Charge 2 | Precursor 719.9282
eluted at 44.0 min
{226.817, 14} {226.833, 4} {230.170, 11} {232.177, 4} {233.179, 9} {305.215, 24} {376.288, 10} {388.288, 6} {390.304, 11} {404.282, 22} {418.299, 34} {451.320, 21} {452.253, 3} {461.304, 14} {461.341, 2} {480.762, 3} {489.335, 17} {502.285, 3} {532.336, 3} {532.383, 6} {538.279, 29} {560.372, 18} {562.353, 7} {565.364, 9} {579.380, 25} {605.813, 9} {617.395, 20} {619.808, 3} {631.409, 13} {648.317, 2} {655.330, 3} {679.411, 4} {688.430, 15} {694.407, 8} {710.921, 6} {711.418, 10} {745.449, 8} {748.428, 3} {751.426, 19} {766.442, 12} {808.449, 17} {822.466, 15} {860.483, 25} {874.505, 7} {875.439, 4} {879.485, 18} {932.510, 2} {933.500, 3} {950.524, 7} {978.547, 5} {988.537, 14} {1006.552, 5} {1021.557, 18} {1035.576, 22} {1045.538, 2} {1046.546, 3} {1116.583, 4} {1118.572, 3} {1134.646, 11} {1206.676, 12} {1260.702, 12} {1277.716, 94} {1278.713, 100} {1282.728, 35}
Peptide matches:
- (tmtpro)-VGVAGGENK(tmtpro) (0.99)
Modified residues: a TMTpro tag on the N-terminus and a TMTpro tag on K9; Molecular formula: C50[13C]14H109N13[15N]4O19; Mass error: -1.3 ppm; Matched intensity: 32%; Bond coverage: 8 of 8; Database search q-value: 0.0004; Observed mass: 1437.842 Da; Order not shown by the fragments: none
Peak annotations: 305.215 -> cleaved tag | 376.288 -> a1 | 404.282 -> b1 | 451.320 -> y1 | 461.304 -> b2 | 532.383 -> a3 | 560.372 -> b3 | 565.364 -> y2 | 631.409 -> b4 | 688.430 -> b5 | 694.407 -> y3 | 710.921 -> prec-H2O^2+ | 711.418 -> prec-NH3^2+ | 745.449 -> b6 | 751.426 -> y4 | 808.449 -> y5 | 879.485 -> y6 | 978.547 -> y7 | 988.537 -> b8 | 1035.576 -> y8
Likely also present: (tmtpro)-LAQAGDQK(tmtpro) [z=2] - 489.335 -> b2 | 579.380 -> y2 | 617.395 -> b3 | 822.466 -> y5 | 860.483 -> b6 | 950.524 -> y6 | 1021.557 -> y7

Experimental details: Proteins were subjected to digestion with trypsin. Data acquired on Orbitrap Fusion Lumos.